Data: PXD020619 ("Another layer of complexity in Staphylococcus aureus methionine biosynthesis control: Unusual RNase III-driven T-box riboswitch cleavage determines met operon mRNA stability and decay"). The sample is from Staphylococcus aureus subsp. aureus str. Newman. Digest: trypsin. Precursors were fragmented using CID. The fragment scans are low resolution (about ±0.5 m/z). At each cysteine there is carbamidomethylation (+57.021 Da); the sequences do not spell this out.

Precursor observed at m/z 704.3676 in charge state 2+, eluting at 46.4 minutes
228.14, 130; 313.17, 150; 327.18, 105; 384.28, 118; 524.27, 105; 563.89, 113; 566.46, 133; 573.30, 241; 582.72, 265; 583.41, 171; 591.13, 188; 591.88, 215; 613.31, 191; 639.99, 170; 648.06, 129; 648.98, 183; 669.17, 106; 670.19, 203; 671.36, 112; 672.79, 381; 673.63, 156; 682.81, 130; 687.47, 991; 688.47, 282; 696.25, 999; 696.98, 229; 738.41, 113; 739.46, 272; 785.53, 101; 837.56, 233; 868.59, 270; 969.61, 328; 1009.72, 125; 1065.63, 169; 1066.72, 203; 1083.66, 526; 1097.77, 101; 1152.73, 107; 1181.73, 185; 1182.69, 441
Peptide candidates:
1. NIDGSK(+8)DISDVTK(+8) (confidence 55%)
2. something unlisted (confidence 45%)
Matched peaks:
- 228.14: b2
- 591.13: y11^2
- 670.19: y6
- 671.36: y6+i
- 696.25: prec-NH3^2
- 738.41: b7
- 785.53: y7
- 1065.63: y10
- 1152.73: b11